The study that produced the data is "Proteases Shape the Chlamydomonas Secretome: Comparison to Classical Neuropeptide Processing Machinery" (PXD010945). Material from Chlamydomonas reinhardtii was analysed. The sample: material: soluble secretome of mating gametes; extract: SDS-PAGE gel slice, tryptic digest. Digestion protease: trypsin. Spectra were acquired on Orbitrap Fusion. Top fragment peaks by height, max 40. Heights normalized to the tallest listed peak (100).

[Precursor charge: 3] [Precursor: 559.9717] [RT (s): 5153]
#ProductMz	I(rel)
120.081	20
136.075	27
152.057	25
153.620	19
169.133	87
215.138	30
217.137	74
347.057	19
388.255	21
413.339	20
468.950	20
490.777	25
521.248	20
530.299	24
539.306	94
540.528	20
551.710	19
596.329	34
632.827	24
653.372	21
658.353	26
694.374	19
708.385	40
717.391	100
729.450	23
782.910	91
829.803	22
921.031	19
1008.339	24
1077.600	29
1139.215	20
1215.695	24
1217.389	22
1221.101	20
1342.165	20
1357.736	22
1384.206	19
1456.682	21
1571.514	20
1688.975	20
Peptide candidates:
* IMEINPNHDIIAGIK, probability 99%
PTMs: none; Chemical formula: C74H124N20O22S; Calculated mass: 1676.8920 Da; Precursor error: +0.8 ppm; Explained intensity: 45%; Bonds covered: 7 of 14; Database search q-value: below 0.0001; Protein match: Heat shock protein 90C (HSP90C, Q66T67); Position in protein: 692-706; Observed mass: 1676.893 Da
Ion assignments:
217.137 → a2
388.255 → y4
490.777 → y9^2
530.299 → y10-H2O^2
539.306 → y10^2
596.329 → y11^2
708.385 → y13-H2O^2
717.391 → y13^2
729.450 → y7
782.910 → y14^2
1077.600 → y10